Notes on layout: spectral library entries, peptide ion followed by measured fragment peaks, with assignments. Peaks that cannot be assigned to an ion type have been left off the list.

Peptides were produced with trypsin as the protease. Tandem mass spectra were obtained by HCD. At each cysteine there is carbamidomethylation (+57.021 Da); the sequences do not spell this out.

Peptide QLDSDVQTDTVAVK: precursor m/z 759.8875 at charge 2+
129.102 29 y(1)-H2O
130.087 25 y(1)-NH3
147.113 52 y(1)
214.155 100 a(2)
224.139 12 b(2)-H2O
225.124 52 b(2)-NH3
242.150 37 b(2)
246.182 32 y(2)
300.083 22 int. DSD-H2O
317.219 44 y(3)
318.094 26 int. DSD
339.166 19 b(3)-H2O
340.151 76 b(3)-NH3
416.288 14 y(4)
427.180 16 b(4)-NH3
517.334 27 y(5)
541.227 26 b(5)-H2O
542.212 36 b(5)-NH3
632.366 18 y(6)
733.411 56 y(7)
750.882 46 prec-H2O 2+
751.384 49 prec-H2O 2+ 13C
843.455 14 y(8)-H2O
861.471 58 y(8)
960.533 31 y(9)
1075.569 21 y(10)
1162.596 18 y(11)
1277.623 38 y(12)
Confidence: 99%